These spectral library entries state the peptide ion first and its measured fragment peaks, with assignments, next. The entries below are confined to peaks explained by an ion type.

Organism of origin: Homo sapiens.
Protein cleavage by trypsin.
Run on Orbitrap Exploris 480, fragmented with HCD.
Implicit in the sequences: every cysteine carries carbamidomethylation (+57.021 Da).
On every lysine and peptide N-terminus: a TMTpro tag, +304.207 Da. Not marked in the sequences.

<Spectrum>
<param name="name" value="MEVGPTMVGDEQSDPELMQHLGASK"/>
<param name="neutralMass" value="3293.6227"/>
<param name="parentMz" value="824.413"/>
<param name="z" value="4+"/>
<mz>721.39 666.41 664.37 565.30 919.49 757.92 901.48 779.50 238.12 916.55 451.32 609.39 110.07 538.35 181.10 1050.53 436.25 171.11 227.10 340.19 199.11 305.21 703.38 1032.52 736.34 157.10 213.09 458.78 636.37 256.13 1175.65 185.09 173.06 1044.61 891.49</mz>
<intensity>100 92 86 61 58 47 47 44 37 36 33 32 29 27 27 24 22 20 20 18 17 15 15 14 13 13 11 11 11 11 10 10 10 10 10</intensity>
<label>"b(4)" "y(4)" "b(3)" "b(2)" "b(6)" "y(11)++" "b(6)-H2O" "y(5)" "int. GPT-H2O" "y(6)" "y(1)" "y(3)" "immonium H" "y(2)" "int. PT-H2O" "b(7)" "b(1)" "int. LG" "int. PE" "int. PEL" "int. PT" "intact tag" "b(4)-H2O" "b(7)-H2O" "int. PELMQH" "int. VG" "int. DP" "y(6)++" "a(3)" "int. GPT" "y(8)" "int. DP-CO" "int. GD" "y(7)" "a(6)"</label>
</Spectrum>
Chance of being right: 0.99

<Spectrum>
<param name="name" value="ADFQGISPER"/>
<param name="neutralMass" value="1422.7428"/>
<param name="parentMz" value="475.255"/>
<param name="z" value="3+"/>
<mz>120.08 491.28 488.25 658.35 175.12 376.25 384.19 401.21 638.35 143.12 305.21 769.38 823.43 471.22 227.10 601.33 610.35 157.10 201.11 158.09 185.09 348.26 766.40 199.11 304.16 112.09 287.13 806.40 171.11 786.41 314.13 458.24 244.63 157.11 738.41</mz>
<intensity>100 93 33 33 33 18 15 15 15 8 8 8 8 6 6 6 6 5 5 4 4 4 4 3 3 3 3 3 3 2 2 2 2 1 1</intensity>
<label>"immonium F" "b(2)" "y(4)" "y(6)" "y(1)" "b(1)" "y(3)-NH3" "y(3)" "b(3)" "int. GI-CO" "intact tag" "y(7)-NH3" "b(5)" "y(4)-NH3" "int. PE" "y(5)" "a(3)" "int. SP-CO" "y(3)++" "y(1)-NH3" "int. SP" "a(1)" "b(4)" "int. PE-CO" "y(2)" "immonium R-NH3" "y(2)-NH3" "b(5)-NH3" "int. GI" "y(7)" "int. SPE" "y(8)-H2O++" "y(4)++" "y(1)-H2O" "a(4)"</label>
</Spectrum>
Chance of being right: 0.99

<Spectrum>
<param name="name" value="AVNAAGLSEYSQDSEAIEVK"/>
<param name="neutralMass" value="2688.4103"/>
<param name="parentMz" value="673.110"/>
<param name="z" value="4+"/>
<mz>451.32 788.46 589.36 550.39 679.43 660.40 731.44 136.08 475.32 376.25 901.54 792.51 217.08 331.12 183.11 199.07 314.10 863.55 216.10 1117.62 305.21 240.13 244.09 157.13 201.12 632.40 243.13 288.12 988.57 380.14 494.19 403.15 1280.68 215.14 873.55 185.13 332.11 313.11 189.09 348.26 1099.60 703.44 251.10 362.13 258.14 1079.62 226.16</mz>
<intensity>100 90 66 64 54 51 33 23 23 21 16 15 15 11 11 11 10 10 9 8 8 7 7 7 6 6 6 6 5 5 5 5 5 5 4 4 4 4 4 4 4 4 4 3 3 3 3</intensity>
<label>"y(1)" "b(6)" "b(3)" "y(2)" "y(3)" "b(4)" "b(5)" "immonium Y" "b(2)" "b(1)" "b(7)" "y(4)" "int. SE" "int. SQD" "int. LS-H2O" "int. SE-H2O" "int. DSE-H2O" "y(5)" "int. SQ" "b(9)" "intact tag" "int. GLS-H2O" "int. QD" "int. AI-CO" "int. LS" "a(4)" "int. IE" "int. SEA" "b(8)" "int. SEY" "int. YSQD" "int. DSEA" "b(10)" "int. IE-CO" "a(7)" "int. AI" "int. DSE" "int. SQD-H2O" "int. SE-CO" "a(1)" "b(9)-H2O" "a(5)" "int. YS" "int. SEY-H2O" "int. GLS" "y(7)" "y(1)++"</label>
</Spectrum>
Chance of being right: 0.99

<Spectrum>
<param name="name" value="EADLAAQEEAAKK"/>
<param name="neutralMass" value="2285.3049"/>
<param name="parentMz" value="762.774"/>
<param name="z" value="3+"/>
<mz>620.32 804.44 733.40 451.32 434.26 875.48 305.21 954.66 1261.62 1003.54 505.29 1132.58 1025.70 883.62 1283.79 1332.66 513.35 1154.74 406.26 1403.70 834.00 918.50 477.83 741.94 1482.88 577.87 777.46 1411.84</mz>
<intensity>100 63 52 48 45 40 34 17 17 16 15 15 14 14 12 12 12 10 9 9 9 9 8 8 8 8 7 7</intensity>
<label>"b(3)" "b(5)" "b(4)" "y(1)" "b(1)" "b(6)" "intact tag" "y(3)" "b(9)" "b(7)" "b(2)" "b(8)" "y(4)" "y(2)" "y(6)" "b(10)" "y(4)++" "y(5)" "a(1)" "b(11)" "y(10)++" "b(12)++" "y(3)++" "y(8)++" "y(8)" "y(5)++" "y(9)++" "y(7)"</label>
</Spectrum>
Chance of being right: 0.99

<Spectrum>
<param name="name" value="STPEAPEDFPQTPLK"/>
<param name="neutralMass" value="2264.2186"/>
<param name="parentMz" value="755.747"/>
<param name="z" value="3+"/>
<mz>661.46 790.43 342.13 451.32 719.39 226.12 493.29 120.08 1131.55 327.17 762.50 564.40 227.10 392.25 762.43 331.23 987.62 199.11 198.12 305.21 183.15 1278.62 413.17 691.40 475.28 372.75 465.30 489.20 230.11 381.76 298.14 212.10 1016.52 873.54 744.49 772.42 309.16 1250.62 890.56 639.26 969.61 485.31 485.80 171.11 211.14 169.10</mz>
<intensity>100 75 61 54 52 48 39 30 29 25 25 22 19 16 14 13 12 10 10 9 7 7 7 7 7 6 5 5 5 5 5 4 4 4 4 4 4 3 3 3 3 3 2 2 2 2</intensity>
<label>"y(3)" "b(5)" "int. PED" "y(1)" "b(4)" "int. PQ" "b(2)" "immonium F" "b(8)" "int. PQT" "y(4)" "y(2)" "int. PE" "b(1)" "a(5)" "y(3)++" "y(6)" "int. TP" "int. PQ-CO" "intact tag" "int. PL-CO" "b(9)" "int. APED" "a(4)" "b(2)-H2O" "y(4)-H2O++" "a(2)" "int. PEDF" "int. QT" "y(4)++" "int. PEA" "int. QT-H2O" "b(7)" "y(5)-NH3" "y(4)-H2O" "b(5)-H2O" "int. PQT-H2O" "a(9)" "y(5)" "int. PEAPED" "y(6)-H2O" "y(6)-H2O++" "y(6)-NH3++" "int. TP-CO" "int. PL" "int. AP"</label>
</Spectrum>
Chance of being right: 0.99

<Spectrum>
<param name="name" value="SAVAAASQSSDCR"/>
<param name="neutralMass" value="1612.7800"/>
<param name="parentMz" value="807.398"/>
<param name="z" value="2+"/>
<mz>335.15 463.28 562.35 633.39 392.25 704.43 1052.44 318.12 175.12 775.46 1222.55 1151.51 981.41 534.36 910.37 839.33 305.21 1279.65 112.09 435.29 862.50 158.09 624.24 433.15 607.21 364.25 798.39 216.10 450.18 537.21 445.27 752.30 990.55 276.06 520.18 822.31 735.27 844.48</mz>
<intensity>100 17 16 15 14 13 12 10 10 9 8 7 7 6 5 5 4 4 4 4 4 4 3 3 3 3 3 3 2 2 2 2 2 2 2 1 1 1</intensity>
<label>"y(2)" "b(2)" "b(3)" "b(4)" "b(1)" "b(5)" "y(10)" "y(2)-NH3" "y(1)" "b(6)" "y(12)" "y(11)" "y(9)" "a(3)" "y(8)" "y(7)" "intact tag" "b(11)" "immonium R-NH3" "a(2)" "b(7)" "y(1)-NH3" "y(5)" "y(3)-NH3" "y(5)-NH3" "a(1)" "precursor-H2O++" "int. SQ" "y(3)" "y(4)" "b(2)-H2O" "y(6)" "b(8)" "int. DC" "y(4)-NH3" "y(7)-NH3" "y(6)-NH3" "b(7)-H2O"</label>
</Spectrum>
Chance of being right: 0.99